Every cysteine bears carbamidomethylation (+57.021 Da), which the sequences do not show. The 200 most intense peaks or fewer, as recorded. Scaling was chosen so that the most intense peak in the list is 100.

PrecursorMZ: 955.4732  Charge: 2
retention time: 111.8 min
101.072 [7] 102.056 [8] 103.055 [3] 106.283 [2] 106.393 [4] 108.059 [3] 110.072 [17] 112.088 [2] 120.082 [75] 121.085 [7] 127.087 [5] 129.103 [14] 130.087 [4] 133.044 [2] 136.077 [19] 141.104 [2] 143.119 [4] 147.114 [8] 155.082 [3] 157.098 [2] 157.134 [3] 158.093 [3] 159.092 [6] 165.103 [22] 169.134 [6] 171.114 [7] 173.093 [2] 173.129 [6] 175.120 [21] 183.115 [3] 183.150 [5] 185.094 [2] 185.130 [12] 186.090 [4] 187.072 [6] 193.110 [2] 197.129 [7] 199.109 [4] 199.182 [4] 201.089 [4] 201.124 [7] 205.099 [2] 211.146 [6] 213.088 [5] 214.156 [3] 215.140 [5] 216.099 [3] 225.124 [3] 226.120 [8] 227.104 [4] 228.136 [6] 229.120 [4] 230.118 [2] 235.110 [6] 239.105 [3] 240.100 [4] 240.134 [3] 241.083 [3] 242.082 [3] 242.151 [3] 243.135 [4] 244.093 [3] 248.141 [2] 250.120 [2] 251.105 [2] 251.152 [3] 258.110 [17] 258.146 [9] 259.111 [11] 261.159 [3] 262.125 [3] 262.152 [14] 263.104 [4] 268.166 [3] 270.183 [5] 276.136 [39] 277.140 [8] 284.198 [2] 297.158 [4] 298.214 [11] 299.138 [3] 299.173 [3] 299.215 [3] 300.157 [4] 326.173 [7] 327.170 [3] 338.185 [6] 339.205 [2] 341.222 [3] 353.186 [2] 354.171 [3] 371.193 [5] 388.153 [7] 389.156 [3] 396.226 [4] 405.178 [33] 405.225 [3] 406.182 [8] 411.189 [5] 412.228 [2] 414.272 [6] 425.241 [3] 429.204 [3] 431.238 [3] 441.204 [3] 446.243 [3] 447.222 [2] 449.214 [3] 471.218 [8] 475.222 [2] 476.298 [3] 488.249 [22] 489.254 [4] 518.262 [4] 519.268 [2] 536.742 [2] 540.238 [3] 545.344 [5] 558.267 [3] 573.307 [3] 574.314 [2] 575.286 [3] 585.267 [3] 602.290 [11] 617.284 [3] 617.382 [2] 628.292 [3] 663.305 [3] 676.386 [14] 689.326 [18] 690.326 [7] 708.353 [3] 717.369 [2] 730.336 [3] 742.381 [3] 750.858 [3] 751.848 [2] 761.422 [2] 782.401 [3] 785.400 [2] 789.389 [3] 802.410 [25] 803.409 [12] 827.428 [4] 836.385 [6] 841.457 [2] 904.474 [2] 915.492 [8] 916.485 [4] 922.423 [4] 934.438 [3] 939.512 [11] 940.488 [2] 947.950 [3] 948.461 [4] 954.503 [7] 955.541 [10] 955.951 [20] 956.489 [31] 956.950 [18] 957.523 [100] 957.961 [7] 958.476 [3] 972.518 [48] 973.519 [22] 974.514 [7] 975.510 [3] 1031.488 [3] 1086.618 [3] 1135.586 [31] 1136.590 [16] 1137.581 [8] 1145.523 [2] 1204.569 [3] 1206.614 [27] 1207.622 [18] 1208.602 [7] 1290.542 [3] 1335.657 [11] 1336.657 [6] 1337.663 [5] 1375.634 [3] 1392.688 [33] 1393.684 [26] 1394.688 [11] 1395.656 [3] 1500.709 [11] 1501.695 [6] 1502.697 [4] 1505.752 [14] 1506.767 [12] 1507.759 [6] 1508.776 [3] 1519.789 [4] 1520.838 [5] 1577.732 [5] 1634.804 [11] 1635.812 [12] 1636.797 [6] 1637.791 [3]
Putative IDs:
1. FQELGEAYGILSNPESR	0.99
PTMs: none
Precursor error: +5.3 ppm
Share of listed intensity explained: 53%
Cleavages seen: 14 of 16
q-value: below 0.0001
Protein match: J domain-containing protein (CAALFM_C405810WA, Q5A441)
Residues: 48-64
Taxon: Candida albicans
Precursor neutral mass: 1908.932 Da
Stretches of unproven order: F1-Q2, P14-E15
Annotated peaks: 120.082 = immonium F, 972.518 = y9, 276.136 = b2, 1392.688 = y13, 405.178 = b3, 1135.586 = y10, 1206.614 = y11, 1393.684 = y13+i, 802.410 = y7, 973.519 = y9+i, 488.249 = y4, 175.120 = y1, 136.077 = immonium Y, 689.326 = y6, 1207.622 = y11+i, 258.110 = internal QE, 1136.590 = y10+i, 262.152 = y2, 1505.752 = y14, 1506.767 = y14+i, 1635.812 = y15+i, 803.409 = y7+i, 602.290 = y5, 1394.688 = y13+2i, 1335.657 = y12, 1634.804 = y15, 406.182 = b3+i, 471.218 = y4-NH3, 277.140 = b2+i, 915.492 = y8, 102.056 = immonium E, 201.124 = internal LS, 121.085 = immonium F+i, 388.153 = b3-NH3, 171.114 = internal LG, 974.514 = y9+2i, 101.072 = immonium Q, 690.326 = y6+i, 1507.759 = y14+2i, 187.072 = internal GE, 235.110 = internal AY, 1336.657 = y12+i, 173.129 = internal LS-CO, 215.140 = internal EL-CO, 1337.663 = y12+2i, 371.193 = internal QEL, 143.119 = internal LG-CO, 227.104 = internal PE, 489.254 = y4+i, 240.100 = internal QE-H2O, 518.262 = b4, 201.089 = internal EA, 300.157 = internal ELG, 199.109 = internal PE-CO, 243.135 = internal EL, 389.156 = b3-NH3+i, 575.286 = b5, 585.267 = y5-NH3, 225.124 = internal EL-H2O, 183.115 = internal LS-H2O, 975.510 = y9+3i, 158.093 = y1-NH3, 299.138 = internal SNP, 353.186 = internal QEL-H2O, 248.141 = a2, 112.088 = immonium R-NH3, 173.093 = internal EA-CO, 519.268 = b4+i, 284.198 = internal GIL

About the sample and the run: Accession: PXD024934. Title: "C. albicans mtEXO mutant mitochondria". Sampled organism(s): Candida albicans. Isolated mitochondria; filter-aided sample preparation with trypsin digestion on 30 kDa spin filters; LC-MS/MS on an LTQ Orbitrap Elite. Digestion enzyme: trypsin. MS instrument: LTQ Orbitrap Elite | fragmentation: HCD.